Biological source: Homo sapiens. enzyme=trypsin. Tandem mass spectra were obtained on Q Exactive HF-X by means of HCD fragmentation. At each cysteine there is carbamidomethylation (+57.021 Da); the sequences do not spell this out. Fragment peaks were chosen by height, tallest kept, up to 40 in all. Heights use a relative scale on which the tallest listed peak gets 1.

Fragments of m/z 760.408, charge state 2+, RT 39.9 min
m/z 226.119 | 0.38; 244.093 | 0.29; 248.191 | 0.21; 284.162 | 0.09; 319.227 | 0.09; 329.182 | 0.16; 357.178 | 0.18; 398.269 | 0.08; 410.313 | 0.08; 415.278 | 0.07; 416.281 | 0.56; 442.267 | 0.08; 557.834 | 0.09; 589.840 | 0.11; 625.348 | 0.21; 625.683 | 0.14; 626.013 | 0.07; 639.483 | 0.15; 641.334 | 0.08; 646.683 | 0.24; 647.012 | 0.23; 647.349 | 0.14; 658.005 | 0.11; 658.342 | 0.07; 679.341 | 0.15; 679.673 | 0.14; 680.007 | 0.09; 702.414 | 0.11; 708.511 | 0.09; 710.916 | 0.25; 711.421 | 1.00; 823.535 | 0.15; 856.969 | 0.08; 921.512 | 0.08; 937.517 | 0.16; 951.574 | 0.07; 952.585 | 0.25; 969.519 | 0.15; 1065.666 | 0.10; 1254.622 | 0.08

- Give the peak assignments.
  248.191 -> y2, 410.313 -> y3, 639.483 -> y5, 921.512 -> y7, 244.093 -> b3, 357.178 -> b4, 708.511 -> y6-H3PO4, 823.535 -> y7-H3PO4, 952.585 -> y8-H3PO4, 1065.666 -> y9-H3PO4, 1254.622 -> b11-H2O, 329.182 -> a4, 711.421 -> p-H3PO4++

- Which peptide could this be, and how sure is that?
  AGDLLEDS[Phospho]PK[Label:2H(4)]R[Label:13C(6)]PK[Label:2H(4)] 0.99

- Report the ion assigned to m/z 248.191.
  mz=248.191; ion=y2; description=the last 2 residues (PK), charge 1+

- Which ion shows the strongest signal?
  m/z 711.421 is assigned as p-H3PO4++, that is, the whole peptide after loss of phosphoric acid.

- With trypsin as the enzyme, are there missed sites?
  No, none.